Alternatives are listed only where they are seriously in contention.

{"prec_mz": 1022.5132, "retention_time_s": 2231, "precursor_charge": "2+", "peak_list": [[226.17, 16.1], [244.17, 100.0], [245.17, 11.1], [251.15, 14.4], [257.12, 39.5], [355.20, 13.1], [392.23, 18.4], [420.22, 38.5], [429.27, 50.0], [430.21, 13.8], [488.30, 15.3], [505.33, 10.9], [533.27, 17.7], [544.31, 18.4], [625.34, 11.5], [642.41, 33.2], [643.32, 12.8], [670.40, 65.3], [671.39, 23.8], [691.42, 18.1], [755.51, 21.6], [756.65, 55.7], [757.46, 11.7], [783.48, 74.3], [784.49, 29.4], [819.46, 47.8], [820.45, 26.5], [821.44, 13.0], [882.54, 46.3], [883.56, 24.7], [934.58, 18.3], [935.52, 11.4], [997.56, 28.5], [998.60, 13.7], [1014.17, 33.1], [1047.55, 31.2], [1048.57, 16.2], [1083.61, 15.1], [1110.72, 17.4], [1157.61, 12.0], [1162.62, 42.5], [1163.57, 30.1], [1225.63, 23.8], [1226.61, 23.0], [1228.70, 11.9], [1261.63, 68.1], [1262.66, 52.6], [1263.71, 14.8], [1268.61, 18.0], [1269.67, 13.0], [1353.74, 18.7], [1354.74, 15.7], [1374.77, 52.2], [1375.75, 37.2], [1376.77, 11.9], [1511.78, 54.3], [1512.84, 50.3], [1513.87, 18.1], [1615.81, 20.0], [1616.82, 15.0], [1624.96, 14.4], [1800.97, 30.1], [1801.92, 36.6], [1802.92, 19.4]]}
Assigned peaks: 244.17: y(2), 429.27: y(4), 544.31: y(5), 691.42: y(6), 819.46: y(8), 934.58: y(9), 1047.55: y(10), 1162.62: y(11), 1261.63: y(12), 1374.77: y(13), 1511.78: y(14), 756.65: y(14)²⁺, 1624.96: y(15), 257.12: b(3), 420.22: b(4), 533.27: b(5), 670.40: b(6), 783.48: b(7), 882.54: b(8), 997.56: b(9), 1110.72: b(10), 1225.63: b(11), 1353.74: b(13), 1615.81: b(15), 1800.97: b(17), 226.17: y(2)-H2O, 355.20: y(3)-NH3, 392.23: a(4), 505.33: a(5), 755.51: a(7), 430.21: y(4) isotope, 671.39: b(6) isotope, 784.49: b(7) isotope, 820.45: y(8) isotope, 883.56: b(8) isotope, 935.52: y(9) isotope, 998.60: b(9) isotope, 1048.57: y(10) isotope, 1163.57: y(11) isotope, 1226.61: b(11) isotope, 1262.66: y(12) isotope, 1354.74: b(13) isotope, 1375.75: y(13) isotope, 1512.84: y(14) isotope, 1616.82: b(15) isotope, 1801.92: b(17) isotope
Peptide matches:
1. GAQYLHLVDLDGAFDGQPK, very strong, 99%
Modified residues: none | Formula: C92H138N24O29 | Precursor error: +2.8 ppm | Precursor neutral mass: 2043.012 Da | Residues whose order the peaks leave open: G1-Q3, G12-A13, G16-Q17, P18-K19

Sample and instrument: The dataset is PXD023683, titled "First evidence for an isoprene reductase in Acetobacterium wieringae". The sample: organism: enrichment culture (Acetobacterium wieringae and Comamonas sp.); material: cells; medium: H2/bicarbonate minimal medium; treatment: no isoprene; time: 10 days. Cleavage enzyme: trypsin. Acquisition details: instrument Orbitrap Fusion Lumos, fragmentation HCD. Low-resolution MS/MS; allow 0.5 m/z on fragment masses.